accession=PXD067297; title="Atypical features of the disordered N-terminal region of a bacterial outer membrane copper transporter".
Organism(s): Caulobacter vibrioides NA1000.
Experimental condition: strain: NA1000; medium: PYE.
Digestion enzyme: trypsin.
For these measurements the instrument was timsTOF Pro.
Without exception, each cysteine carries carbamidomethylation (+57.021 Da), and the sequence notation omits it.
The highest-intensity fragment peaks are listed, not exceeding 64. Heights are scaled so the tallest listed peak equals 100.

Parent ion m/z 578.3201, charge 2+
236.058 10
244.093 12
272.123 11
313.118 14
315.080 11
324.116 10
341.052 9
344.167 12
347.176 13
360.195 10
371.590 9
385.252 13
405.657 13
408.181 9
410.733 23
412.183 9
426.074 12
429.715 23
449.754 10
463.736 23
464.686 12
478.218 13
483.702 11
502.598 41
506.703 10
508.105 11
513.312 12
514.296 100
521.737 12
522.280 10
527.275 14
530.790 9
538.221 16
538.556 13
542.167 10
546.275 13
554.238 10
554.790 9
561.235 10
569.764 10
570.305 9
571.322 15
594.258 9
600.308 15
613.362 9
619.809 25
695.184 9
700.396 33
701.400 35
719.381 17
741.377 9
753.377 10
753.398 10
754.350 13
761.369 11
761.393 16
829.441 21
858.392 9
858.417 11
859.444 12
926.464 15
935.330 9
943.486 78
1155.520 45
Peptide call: LVNESVPLER, very strong, 99%
Theoretical neutral mass: 1154.6295 Da
Precursor mass error: -3.4 ppm
Source protein: Trans-feruloyl-CoA hydratase (CCNA_02484, A0A0H3C972)
Residues: 183-192
Fragment assignments: 463.736 y8-NH3(2+); 514.296 y4; 613.362 y5; 700.396 y6; 829.441 y7; 926.464 y8-NH3; 943.486 y8